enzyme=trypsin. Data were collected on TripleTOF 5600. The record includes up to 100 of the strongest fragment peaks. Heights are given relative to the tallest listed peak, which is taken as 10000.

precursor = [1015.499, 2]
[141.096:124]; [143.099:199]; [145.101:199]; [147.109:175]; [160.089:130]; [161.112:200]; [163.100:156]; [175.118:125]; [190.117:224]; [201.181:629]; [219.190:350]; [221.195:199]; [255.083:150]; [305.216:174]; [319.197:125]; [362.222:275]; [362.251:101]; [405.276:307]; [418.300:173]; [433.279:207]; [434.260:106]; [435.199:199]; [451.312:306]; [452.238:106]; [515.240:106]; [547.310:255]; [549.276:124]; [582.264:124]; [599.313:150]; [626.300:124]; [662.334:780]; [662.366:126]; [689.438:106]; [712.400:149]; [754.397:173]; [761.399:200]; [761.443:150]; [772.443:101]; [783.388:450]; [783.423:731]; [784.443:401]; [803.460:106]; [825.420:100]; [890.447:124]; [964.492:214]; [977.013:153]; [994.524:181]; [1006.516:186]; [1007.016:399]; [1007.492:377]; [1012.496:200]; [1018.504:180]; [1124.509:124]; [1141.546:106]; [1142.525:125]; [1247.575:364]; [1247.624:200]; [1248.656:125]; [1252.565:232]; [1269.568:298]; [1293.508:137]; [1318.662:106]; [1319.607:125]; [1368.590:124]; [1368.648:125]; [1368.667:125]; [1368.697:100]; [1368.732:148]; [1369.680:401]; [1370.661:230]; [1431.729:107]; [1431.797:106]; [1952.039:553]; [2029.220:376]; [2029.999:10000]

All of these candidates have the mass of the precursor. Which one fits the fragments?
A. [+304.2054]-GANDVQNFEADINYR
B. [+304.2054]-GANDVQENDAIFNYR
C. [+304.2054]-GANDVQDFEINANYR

Best fit: B
Number of matched b and y ions: 8 for A, 13 for B and 8 for C.

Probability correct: 99%
Fragment ions: y1 at 175.12, y6 at 783.42, y8 at 1012.50, y9 at 1141.55, y10 at 1269.57, y11 at 1368.65, b2 at 433.28, b3 at 547.31, b4 at 662.33, b5 at 761.40, b7 at 1018.50, b9 at 1247.58, b11 at 1431.73, y3-NH3 at 435.20, y4-NH3 at 582.26, y9-NH3 at 1124.51, y10-NH3 at 1252.57, y10-H2O²⁺ at 626.30, a2 at 405.28